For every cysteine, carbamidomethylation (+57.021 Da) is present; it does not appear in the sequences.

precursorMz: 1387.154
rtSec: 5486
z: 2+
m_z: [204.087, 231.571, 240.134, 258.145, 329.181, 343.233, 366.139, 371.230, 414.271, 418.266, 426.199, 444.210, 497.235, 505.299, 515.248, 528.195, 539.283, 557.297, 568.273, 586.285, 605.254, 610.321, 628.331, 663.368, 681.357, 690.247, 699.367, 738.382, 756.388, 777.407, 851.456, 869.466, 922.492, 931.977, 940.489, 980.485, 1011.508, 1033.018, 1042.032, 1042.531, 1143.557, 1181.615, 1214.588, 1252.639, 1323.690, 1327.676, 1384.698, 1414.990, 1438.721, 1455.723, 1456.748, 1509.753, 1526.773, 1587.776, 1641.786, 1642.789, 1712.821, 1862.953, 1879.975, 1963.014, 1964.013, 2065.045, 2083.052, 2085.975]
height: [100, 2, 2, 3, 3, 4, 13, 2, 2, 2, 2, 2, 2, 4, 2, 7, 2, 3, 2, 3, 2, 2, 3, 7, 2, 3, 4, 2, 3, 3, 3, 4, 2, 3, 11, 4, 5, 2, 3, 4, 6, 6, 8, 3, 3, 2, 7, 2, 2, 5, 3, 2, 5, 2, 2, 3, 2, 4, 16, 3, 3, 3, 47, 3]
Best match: LSGLADAAGLAYN[+892.3172]GTSGTLK via the M+1 peak (prob. 90%)
Modified residues: an N-glycan of composition HexNAc2Hex3 on N13; Explained intensity: 72%; Bonds covered: 12 of 19; Taxon: Nematostella vectensis
Peaks accounted for: [(204.087, "oxonium HexNAc"), (2083.052, "Y1"), (1879.975, "Y0"), (366.139, "oxonium HexHexNAc"), (528.195, "oxonium Hex2HexNAc"), (663.368, "y7"), (1181.615, "y12"), (1011.508, "y10"), (699.367, "b8"), (869.466, "b10"), (1042.531, "Y1^2 M+1"), (505.299, "y5"), (343.233, "y3-H2O"), (628.331, "b7"), (756.388, "b9"), (329.181, "internal-SGLA"), (851.456, "b10-H2O"), (557.297, "b6"), (258.145, "b3"), (1042.032, "Y1^2"), (777.407, "y8"), (1323.690, "y14"), (610.321, "b7-H2O"), (418.266, "y4"), (1438.721, "y15"), (240.134, "b3-H2O"), (681.357, "b8-H2O"), (738.382, "b9-H2O"), (1509.753, "y16"), (922.492, "b11-H2O"), (539.283, "b6-H2O"), (371.230, "b4")]

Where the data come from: Sample origin: Nematostella vectensis. The protein sample was treated with trypsin for digestion. MS2 spectra: HCD, acquired on Q Exactive.